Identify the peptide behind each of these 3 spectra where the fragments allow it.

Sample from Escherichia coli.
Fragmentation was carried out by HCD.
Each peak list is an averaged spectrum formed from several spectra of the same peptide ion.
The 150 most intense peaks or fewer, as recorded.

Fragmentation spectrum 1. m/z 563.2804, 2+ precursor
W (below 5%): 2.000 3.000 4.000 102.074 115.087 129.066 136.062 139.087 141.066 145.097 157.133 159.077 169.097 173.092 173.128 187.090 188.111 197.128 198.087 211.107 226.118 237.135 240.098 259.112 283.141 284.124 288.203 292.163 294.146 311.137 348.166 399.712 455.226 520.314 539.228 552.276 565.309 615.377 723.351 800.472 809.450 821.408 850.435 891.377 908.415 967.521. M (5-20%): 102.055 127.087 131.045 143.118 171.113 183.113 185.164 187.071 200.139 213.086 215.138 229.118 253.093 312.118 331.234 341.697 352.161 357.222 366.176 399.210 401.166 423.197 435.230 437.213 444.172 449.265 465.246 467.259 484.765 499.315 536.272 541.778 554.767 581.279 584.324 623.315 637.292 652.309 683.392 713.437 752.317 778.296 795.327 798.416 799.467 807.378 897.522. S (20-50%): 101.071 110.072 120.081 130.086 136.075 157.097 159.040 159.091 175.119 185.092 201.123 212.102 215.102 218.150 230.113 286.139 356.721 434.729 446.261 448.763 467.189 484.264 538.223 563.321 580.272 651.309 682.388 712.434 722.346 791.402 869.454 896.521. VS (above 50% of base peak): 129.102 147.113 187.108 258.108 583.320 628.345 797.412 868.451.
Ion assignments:
147.113: y1
218.150: y2
331.234: y3
446.261: y4
583.320: y5
292.163: y5++
682.388: y6
341.697: y6++
797.412: y7
399.210: y7++
868.451: y8
434.729: y8++
967.521: y9
484.264: y9++
159.040: b1
258.108: b2
444.172: b4
795.327: b7
908.415: b8
129.102: y1-H2O
130.086: y1-NH3
200.139: y2-H2O
201.123: y2-NH3
565.309: y5-H2O
850.435: y8-H2O
240.098: b2-H2O
311.137: b3-H2O
131.045: a1
230.113: a2
554.767: p-NH3++
143.118: internal VA-CO
159.077: internal AD-CO
171.113: internal VA
187.071: internal AD
187.108: internal DV-CO
215.102: internal DV
229.118: internal DI
237.135: internal VH
253.093: internal HD
286.139: internal VAD
352.161: internal DVH
366.176: internal HDI
423.197: internal ADVH
437.213: internal HDIA
465.246: internal VHDI
467.189: internal DVHD
110.072: immonium H
188.111: internal DV-CO isotope
259.112: b2 isotope
399.712: y7++ isotope
435.230: y8++ isotope
484.765: y9++ isotope
584.324: y5 isotope
683.392: y6 isotope
798.416: y7 isotope
869.454: y8 isotope
Interpretation: (carb)-DVADVHDIAK
Conf.: 99%
Elemental formula: C47H76N14O18; Theoretical neutral mass: 1124.5462 Da; Species: Escherichia coli; Order not shown by the fragments: none

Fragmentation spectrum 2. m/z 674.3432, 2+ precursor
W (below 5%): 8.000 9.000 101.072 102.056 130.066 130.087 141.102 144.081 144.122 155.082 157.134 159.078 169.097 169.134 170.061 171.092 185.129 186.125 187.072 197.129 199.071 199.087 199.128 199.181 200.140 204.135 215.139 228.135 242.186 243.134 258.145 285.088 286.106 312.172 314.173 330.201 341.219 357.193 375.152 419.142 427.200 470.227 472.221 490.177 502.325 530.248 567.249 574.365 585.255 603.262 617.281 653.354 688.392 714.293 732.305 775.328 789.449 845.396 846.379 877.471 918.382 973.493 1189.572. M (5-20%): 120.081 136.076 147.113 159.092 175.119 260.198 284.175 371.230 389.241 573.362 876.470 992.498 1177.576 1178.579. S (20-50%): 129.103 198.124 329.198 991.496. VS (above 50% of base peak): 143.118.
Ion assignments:
147.113: y1
260.198: y2
389.241: y3
502.325: y4
573.362: y5
688.392: y6
876.470: y8
991.496: y9
1177.576: y10
357.193: b2
472.221: b3
775.328: b6
129.103: y1-H2O
130.087: y1-NH3
242.186: y2-H2O
371.230: y3-H2O
973.493: y9-H2O
143.118: a1
329.198: a2
157.134: internal AL-CO
159.078: internal DA-CO
185.129: internal AL
187.072: internal DA
215.139: internal LE-CO
243.134: internal LE
314.173: internal ALE
375.152: internal STDA
419.142: internal DSTD
102.056: immonium E
159.092: immonium W
144.122: a1 isotope
330.201: a2 isotope
574.365: y5 isotope
877.471: y8 isotope
992.498: y9 isotope
1178.579: y10 isotope
Interpretation: (cam)-IWDSTDALELK
Conf.: 99%
Elemental formula: C60H94N14O21; Theoretical neutral mass: 1346.6718 Da; Species: Escherichia coli; Order not shown by the fragments: S4-T5

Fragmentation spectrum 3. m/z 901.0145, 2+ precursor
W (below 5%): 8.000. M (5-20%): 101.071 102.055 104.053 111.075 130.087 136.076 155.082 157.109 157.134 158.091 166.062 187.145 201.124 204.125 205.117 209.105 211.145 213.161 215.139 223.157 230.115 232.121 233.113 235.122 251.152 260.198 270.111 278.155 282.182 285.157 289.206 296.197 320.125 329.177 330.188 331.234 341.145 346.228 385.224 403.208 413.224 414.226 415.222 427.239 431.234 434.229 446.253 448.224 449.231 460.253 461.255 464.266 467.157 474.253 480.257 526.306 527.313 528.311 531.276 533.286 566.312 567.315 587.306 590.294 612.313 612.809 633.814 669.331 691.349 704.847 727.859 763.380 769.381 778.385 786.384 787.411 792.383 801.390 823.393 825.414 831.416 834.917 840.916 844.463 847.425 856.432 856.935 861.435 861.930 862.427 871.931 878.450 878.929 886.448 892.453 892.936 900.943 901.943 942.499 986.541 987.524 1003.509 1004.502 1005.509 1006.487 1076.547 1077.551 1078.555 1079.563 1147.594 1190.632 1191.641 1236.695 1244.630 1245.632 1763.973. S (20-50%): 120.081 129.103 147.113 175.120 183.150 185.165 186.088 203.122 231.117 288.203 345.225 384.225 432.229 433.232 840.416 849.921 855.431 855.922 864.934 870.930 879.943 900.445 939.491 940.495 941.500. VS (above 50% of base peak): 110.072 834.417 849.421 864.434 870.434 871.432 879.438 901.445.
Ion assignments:
147.113: y1
260.198: y2
331.234: y3
844.463: y17++
211.145: b2
129.103: y1-H2O
130.087: y1-NH3
787.411: y16-NH3++
427.239: b4-H2O
183.150: a2
102.055: immonium E
110.072: immonium H
111.075: immonium H isotope
Interpretation: IPPHAALAETVEGAIAIK
Conf.: 60%
Other contenders: KHHISGQVLRDELLR (15%); none of these (25%)